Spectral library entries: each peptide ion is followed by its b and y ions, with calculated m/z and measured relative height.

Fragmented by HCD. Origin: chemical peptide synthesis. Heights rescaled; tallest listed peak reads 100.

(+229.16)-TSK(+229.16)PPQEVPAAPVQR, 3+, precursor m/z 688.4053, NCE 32
175.119 16 y1
331.218 5 b1
369.716 9 y7(2+)
388.258 33 b3(2+)
418.250 3 b2
436.784 7 b4(2+)
499.299 10 y4
549.340 21 b6(2+)
570.336 6 y5
613.861 96 b7(2+)
641.373 7 y6
644.854 17 y12(2+)
663.395 100 b8(2+)
711.922 2 b9(2+)
738.426 90 y7
747.440 16 b10(2+)
775.508 11 b3
782.959 34 b11(2+)
823.483 4 y13(2+)
831.485 2 b12(2+)
837.494 17 y8
866.999 10 y14(2+)
881.019 6 b13(2+)
945.048 9 b14(2+)
966.537 11 y9
1094.595 2 y10
1191.648 7 y11
1226.714 3 b7
1288.701 17 y12
1325.783 6 b8

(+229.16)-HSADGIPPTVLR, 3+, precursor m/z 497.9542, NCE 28
175.119 2 y1
227.634 2 b2(2+)
263.153 2 b3(2+)
293.190 13 y5(2+)
320.666 7 b4(2+)
341.716 100 y6(2+)
349.177 42 b5(2+)
367.229 4 b1
387.271 1 y3
405.719 4 b6(2+)
454.261 3 b2
488.319 4 y4
525.298 3 b3
585.372 32 y5
640.325 7 b4
682.425 77 y6
697.347 54 b5
810.431 30 b6

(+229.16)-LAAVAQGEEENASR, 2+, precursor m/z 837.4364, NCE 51
175.119 44 y1
262.151 10 y2
333.188 7 y3
343.254 91 b1
414.291 100 b2
447.231 12 y4
485.328 88 b3
576.274 5 y5
584.397 42 b4
655.434 15 b5
705.316 3 y6
783.493 3 b6
840.514 2 b7
891.380 1 y8

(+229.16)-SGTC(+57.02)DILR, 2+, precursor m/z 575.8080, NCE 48
175.119 100 y1
288.203 12 y2
317.202 13 b1
374.224 15 b2
401.287 47 y3
475.271 19 b3
516.314 4 y4
635.302 8 b4
676.345 2 y5
750.329 60 b5
834.414 2 y7
863.413 2 b6

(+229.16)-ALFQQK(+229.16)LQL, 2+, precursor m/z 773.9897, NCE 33
260.160 3 y2
301.207 52 b1
414.291 46 b2
561.360 24 b3
587.871 55 b6(2+)
644.413 69 b7(2+)
689.418 17 b4
708.442 100 b8(2+)
730.502 15 y4
817.477 12 b5
858.561 13 y5
986.620 13 y6
1133.688 21 y7
1174.735 2 b6
1246.772 16 y8
1287.819 1 b7

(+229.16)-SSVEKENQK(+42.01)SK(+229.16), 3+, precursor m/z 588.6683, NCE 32
317.210 7 y3(2+)
376.276 25 y1
380.724 5 b5(2+)
381.240 8 y4(2+)
438.261 5 y5(2+)
445.245 1 b6(2+)
463.308 100 y2
502.267 3 b7(2+)
566.296 8 b8(2+)
633.413 56 y3
651.349 6 b9(2+)
680.885 2 y9(2+)
760.440 8 b5
761.472 17 y4
875.515 8 y5
889.483 13 b6
1003.526 8 b7
1004.557 6 y6
1131.584 9 b8

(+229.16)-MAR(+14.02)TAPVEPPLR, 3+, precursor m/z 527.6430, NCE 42
175.119 71 y1
241.658 6 y4(2+)
288.203 2 y2
301.686 45 b3(2+)
352.210 8 b4(2+)
361.211 9 b1
385.256 14 y3
387.728 16 b5(2+)
404.240 3 y7(2+)
432.248 9 b2
436.255 14 b6(2+)
482.309 100 y4
485.789 27 b7(2+)
550.310 83 b8(2+)
575.341 18 y10(2+)
598.837 33 b9(2+)
610.859 24 y11(2+)
611.351 17 y5
647.363 5 b10(2+)
703.905 29 b11(2+)
710.420 10 y6
774.449 2 b5
807.472 22 y7
878.509 7 y8
970.571 2 b7
979.557 5 y9
1099.613 6 b8

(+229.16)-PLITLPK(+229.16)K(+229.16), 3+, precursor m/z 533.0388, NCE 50
327.223 9 b1
367.270 4 y2(2+)
376.276 73 y1
415.797 15 y3(2+)
440.307 100 b2
472.339 8 y4(2+)
522.863 3 y5(2+)
553.391 55 b3
579.405 6 y6(2+)
611.420 5 b7(2+)
654.439 49 b4
733.534 10 y2
767.523 9 b5
830.586 52 y3
943.670 7 y4
1044.718 7 y5
1157.802 2 y6

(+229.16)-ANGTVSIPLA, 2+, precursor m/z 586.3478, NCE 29
203.139 6 y2
300.192 100 y3
413.276 2 y4
573.319 6 b4
672.388 9 b5
759.420 41 b6
872.504 74 b7

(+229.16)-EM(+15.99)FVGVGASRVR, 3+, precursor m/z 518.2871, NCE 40
175.119 100 y1
215.648 7 y3(2+)
259.164 6 y4(2+)
274.187 18 y2
294.682 10 y5(2+)
323.193 29 y6(2+)
359.213 59 b1
372.727 22 y7(2+)
401.238 37 y8(2+)
430.288 4 y3
450.772 21 y9(2+)
506.248 76 b2
517.320 15 y4
524.307 31 y10(2+)
588.358 16 y5
597.824 3 y11(2+)
640.337 7 b10(2+)
645.379 91 y6
653.317 50 b3
744.448 15 y7
752.385 9 b4
801.469 44 y8
809.406 24 b5
900.537 9 y9
1047.606 1 y10

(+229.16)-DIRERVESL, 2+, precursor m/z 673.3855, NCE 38
132.102 2 y1
219.134 4 y2
345.197 23 b1
444.749 24 y7(2+)
450.267 7 b5(2+)
458.281 3 b2
499.801 1 b6(2+)
501.291 100 y8(2+)
564.322 18 b7(2+)
603.346 7 y5
607.838 10 b8(2+)
614.382 3 b3
732.389 3 y6
743.425 3 b4
888.490 3 y7
1001.574 9 y8